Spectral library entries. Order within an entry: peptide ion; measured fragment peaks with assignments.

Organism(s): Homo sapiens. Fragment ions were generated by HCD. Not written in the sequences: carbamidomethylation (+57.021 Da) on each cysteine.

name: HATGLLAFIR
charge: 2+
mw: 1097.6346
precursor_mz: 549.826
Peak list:
110.072, 34 = imm. H
120.081, 1 = imm. F
129.102, 1
136.087, 4
138.066, 3
164.082, 3
175.120, 7 = y1
181.109, 20 = a2
192.076, 3
209.104, 100 = b2
230.114, 10 = internal-ATG
248.115, 11
263.140, 1
274.131, 1
288.203, 1 = y2
310.151, 5 = b3
337.224, 1
435.271, 3 = y3
442.981, 3
480.260, 3 = b5
506.312, 5 = y4
540.822, 14 = p-H2O++
593.344, 1 = b6
594.338, 1
609.342, 2
619.393, 6 = y5
664.381, 1 = b7
732.473, 3 = y6
789.503, 19 = y7
811.451, 1 = b8
846.530, 1
860.724, 1
871.463, 1
872.536, 11 = y8-H2O
890.549, 60 = y8
943.571, 3 = y9-H2O
944.587, 1
961.586, 20 = y9
Probability correct: 99%

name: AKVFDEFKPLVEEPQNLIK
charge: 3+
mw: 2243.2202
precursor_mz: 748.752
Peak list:
183.114, 14 = b2-NH3
183.150, 37 = internal-PL-CO
200.140, 74 = b2
211.145, 26 = internal-PL
219.150, 14
226.119, 25 = internal-PQ
227.140, 11
235.108, 12 = internal-FD-CO
244.166, 15 = y4++
245.077, 19 = internal-DE
256.167, 35
260.198, 12 = y2
263.104, 27 = internal-FD
276.172, 29 = internal-FK
281.198, 31 = b3-H2O
299.209, 41 = b3
310.213, 12 = internal-PLV
340.162, 27 = internal-PQN
362.173, 14 = internal-VFD
392.147, 55 = internal-FDE
398.222, 12
403.236, 11
446.276, 11 = b4
453.247, 24 = internal-PQNL
487.330, 11 = y4
491.214, 15 = internal-VFDE
539.214, 19 = internal-FDEF
561.306, 12 = b5
566.335, 11 = internal-PQNLI
712.438, 87 = y6
823.473, 11 = y7-H2O
837.414, 12 = b7
841.481, 24 = y7
965.520, 12 = b8
970.526, 43 = y8
974.020, 11
1020.542, 11
1069.598, 33 = y9
1269.685, 11
1279.732, 100 = y11
Probability correct: 99%